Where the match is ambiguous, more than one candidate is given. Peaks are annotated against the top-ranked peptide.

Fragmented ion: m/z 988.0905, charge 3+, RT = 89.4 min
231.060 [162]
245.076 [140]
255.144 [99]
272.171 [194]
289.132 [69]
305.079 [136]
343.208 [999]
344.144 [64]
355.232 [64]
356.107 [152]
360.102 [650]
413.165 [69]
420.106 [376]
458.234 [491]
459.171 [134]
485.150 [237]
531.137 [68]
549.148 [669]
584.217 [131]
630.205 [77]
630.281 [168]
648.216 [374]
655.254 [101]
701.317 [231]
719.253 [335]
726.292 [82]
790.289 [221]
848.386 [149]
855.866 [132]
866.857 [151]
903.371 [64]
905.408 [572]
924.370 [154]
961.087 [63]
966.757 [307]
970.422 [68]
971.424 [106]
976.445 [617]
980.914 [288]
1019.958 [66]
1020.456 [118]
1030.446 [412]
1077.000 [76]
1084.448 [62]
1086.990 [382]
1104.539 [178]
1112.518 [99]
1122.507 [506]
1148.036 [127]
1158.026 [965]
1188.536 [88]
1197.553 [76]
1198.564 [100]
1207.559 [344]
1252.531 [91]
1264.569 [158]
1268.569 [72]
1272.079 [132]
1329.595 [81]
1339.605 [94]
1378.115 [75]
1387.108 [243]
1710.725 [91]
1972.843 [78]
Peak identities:
y2: 272.171
y3: 343.208
y4: 458.234
y6: 630.281
y7: 701.317
y8: 848.386
y9: 905.408
y10: 976.445
y11: 1104.539
y12: 1264.569
y2-NH3: 255.144
b12-H2O: 1268.569
internal DEV: 344.144
internal VAAL: 355.232
internal DDE: 360.102
internal DDEV: 459.171
Sequence: MDDEVAALVIDNGS(ph)GMC(cam)KAGFAGDDAPR - probable
Mods: phosphorylation on S14 and carbamidomethylation on C17
Calculated monoisotopic mass: 2961.2344 Da
Mass error: +5.1 ppm
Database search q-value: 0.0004
Residues whose order the peaks leave open: M1-M16, G23-D24, P27-R28

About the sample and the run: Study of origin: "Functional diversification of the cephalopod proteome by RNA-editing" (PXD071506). Species listed for the study: Homo sapiens and Doryteuthis pealeii. Proteolytic enzyme: trypsin. Instrument: Orbitrap Exploris 480, HCD.